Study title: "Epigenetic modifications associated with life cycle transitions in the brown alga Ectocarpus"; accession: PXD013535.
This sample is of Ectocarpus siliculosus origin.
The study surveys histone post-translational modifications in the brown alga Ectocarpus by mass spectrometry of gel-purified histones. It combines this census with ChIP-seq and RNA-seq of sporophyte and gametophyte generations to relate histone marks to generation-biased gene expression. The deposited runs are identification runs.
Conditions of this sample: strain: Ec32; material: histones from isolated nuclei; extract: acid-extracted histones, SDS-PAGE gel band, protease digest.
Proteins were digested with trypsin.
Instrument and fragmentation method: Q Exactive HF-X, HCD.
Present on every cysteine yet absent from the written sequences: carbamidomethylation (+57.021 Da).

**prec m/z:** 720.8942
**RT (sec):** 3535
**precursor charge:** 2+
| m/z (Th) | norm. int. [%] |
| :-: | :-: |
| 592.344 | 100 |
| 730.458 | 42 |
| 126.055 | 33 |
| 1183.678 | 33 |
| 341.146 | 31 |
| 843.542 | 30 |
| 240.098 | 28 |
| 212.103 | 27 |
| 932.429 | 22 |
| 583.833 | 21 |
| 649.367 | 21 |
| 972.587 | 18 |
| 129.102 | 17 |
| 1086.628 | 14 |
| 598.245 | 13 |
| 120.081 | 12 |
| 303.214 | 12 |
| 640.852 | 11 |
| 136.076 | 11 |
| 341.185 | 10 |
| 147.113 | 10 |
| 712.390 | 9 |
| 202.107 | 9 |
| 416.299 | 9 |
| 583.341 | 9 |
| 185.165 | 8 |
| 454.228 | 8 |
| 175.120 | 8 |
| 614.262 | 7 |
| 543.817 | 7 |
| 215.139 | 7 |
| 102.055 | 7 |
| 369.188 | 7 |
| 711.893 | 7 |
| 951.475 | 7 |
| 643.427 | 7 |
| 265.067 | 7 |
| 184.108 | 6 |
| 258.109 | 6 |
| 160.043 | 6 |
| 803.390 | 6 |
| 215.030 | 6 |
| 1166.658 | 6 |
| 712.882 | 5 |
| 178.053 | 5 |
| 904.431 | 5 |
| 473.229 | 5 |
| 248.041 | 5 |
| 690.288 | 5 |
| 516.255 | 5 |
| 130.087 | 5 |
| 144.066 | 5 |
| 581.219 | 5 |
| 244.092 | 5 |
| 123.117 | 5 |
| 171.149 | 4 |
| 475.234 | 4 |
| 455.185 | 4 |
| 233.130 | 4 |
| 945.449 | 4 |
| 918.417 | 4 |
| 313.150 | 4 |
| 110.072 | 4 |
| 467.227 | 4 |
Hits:
1. [Acetyl]-TNPNEISNIIRK - 0.99
Modifications: acetylation on the N-terminus | Theoretical neutral mass: 1439.7732 Da | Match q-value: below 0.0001 | From protein: ATP synthase subunit alpha, chloroplastic (atpA, D1J797) | Protein positions: 2-13 | Precursor neutral mass: 1439.774 Da
Fragment assignments:
m/z 147.11: y1
m/z 303.21: y2
m/z 416.30: y3
m/z 643.43: y5
m/z 730.46: y6
m/z 843.54: y7
m/z 972.59: y8
m/z 1086.63: y9
m/z 543.82: y9++
m/z 1183.68: y10
m/z 592.34: y10++
m/z 649.37: y11++
m/z 144.07: b1
m/z 258.11: b2
m/z 598.25: b5
m/z 129.10: y1-H2O
m/z 130.09: y1-NH3
m/z 1166.66: y10-NH3
m/z 583.34: y10-H2O++
m/z 583.83: y10-NH3++
m/z 640.85: y11-NH3++
m/z 240.10: b2-H2O
m/z 581.22: b5-NH3
m/z 711.89: precursor-H2O++
m/z 184.11: internal-NP-CO
m/z 212.10: internal-NP
m/z 244.09: internal-NE
m/z 341.15: internal-PNE
m/z 454.23: internal-PNEI
m/z 102.06: immonium E
m/z 712.39: precursor-H2O++ isotope